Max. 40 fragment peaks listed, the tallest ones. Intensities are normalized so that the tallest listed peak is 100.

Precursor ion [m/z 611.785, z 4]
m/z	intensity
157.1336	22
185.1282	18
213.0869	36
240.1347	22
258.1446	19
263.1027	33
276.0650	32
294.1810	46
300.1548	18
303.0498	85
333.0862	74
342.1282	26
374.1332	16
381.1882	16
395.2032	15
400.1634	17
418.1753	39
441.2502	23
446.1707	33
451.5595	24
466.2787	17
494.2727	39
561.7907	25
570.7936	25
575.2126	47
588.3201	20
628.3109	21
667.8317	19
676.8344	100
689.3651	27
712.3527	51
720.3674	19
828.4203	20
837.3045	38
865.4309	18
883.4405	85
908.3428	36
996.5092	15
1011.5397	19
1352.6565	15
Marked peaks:
y2 +FK 294.18
y3 +F 441.25
y4 +F 588.32
y5 +T 689.37
y7 +GH 883.44
y8 +K 1011.54
y9^2+ +E 570.79
y10^2+ +D 628.31
y11 +P 1352.66
y11^2+ 676.83
y11^3+ 451.56
y12^2+ +A 712.35
b2 +C[Carbamidomethyl]D 276.07
b3 +G 333.09
b4 +I 446.17
b5 +E 575.21
b7 +FD 837.30
b8 +A 908.34
y7-H2O 865.43
y9-H2O^2+ 561.79
y11-H2O^2+ 667.83
a4 418.18
int AI-CO 157.13
int AI 185.13
int PD 213.09
int EK-H2O 240.13
int EK 258.14
int FD 263.10
int GIE 300.15
int PDE 342.13
What it could be:
- C[Carbamidomethyl]DGIEFDAIAPDEKGHTFFFK (0.99)
Modified residues: carbamidomethylation on C1 | Molecular formula: C112H158N26O34S | Monoisotopic mass: 2443.1154 Da | Intensity explained: 79% | Cleavages seen: 16 of 20 | Protein: Hemopexin (hpxb, A0A1S3MVQ2) | Position in protein: 48-68 | Protein's organism: Salmo salar
Apparently also in the isolation window: VGSHIPEYLLSGLEMHTSLYHESGLSAK [z=5] - b4 381.19, b5 494.27, b7 720.37, y8 828.42, b9 996.51

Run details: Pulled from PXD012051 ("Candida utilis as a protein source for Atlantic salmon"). Sample from Salmo salar. Protease used: trypsin. Spectra were acquired on Q Exactive.